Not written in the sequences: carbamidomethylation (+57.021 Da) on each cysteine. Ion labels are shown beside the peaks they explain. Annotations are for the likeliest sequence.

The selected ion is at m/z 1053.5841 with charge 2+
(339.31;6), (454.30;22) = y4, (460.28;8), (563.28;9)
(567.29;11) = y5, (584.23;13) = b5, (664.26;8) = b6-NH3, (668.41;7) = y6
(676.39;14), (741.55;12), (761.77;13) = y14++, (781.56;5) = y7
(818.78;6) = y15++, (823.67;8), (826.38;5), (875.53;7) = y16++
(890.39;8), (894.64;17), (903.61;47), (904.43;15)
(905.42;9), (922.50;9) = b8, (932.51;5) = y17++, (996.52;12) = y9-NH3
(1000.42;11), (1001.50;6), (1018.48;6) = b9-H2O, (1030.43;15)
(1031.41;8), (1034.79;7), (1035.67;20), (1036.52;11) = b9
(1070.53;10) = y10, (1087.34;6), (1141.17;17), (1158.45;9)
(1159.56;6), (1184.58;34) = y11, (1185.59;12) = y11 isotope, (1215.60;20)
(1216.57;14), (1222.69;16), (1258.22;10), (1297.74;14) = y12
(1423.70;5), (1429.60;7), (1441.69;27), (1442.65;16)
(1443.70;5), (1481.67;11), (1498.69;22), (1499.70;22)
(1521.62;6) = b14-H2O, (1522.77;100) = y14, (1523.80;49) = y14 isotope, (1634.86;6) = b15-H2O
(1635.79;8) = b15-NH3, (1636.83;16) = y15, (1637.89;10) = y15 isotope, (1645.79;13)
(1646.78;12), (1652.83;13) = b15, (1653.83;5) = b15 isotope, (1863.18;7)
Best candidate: ELNLNPQINGTMLTIPIPK
Probability correct: 99%
Chemical formula: C94H160N24O28S; Explained intensity: 47%; Neutral mass: 2105.154 Da; Order not shown by the fragments: E1-L2, P6-Q7, G10-M12, P16-K19

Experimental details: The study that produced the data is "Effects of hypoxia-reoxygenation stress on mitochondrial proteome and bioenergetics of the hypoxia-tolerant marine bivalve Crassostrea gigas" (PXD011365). Sample source (organism): Magallana gigas. Recorded for this sample: material: gill mitochondria; extract: phosphoprotein-enriched mitochondrial proteins. The peptides come from proteins digested with trypsin. Fragmentation used: CID. The fragment scans are low resolution (about ±0.5 m/z).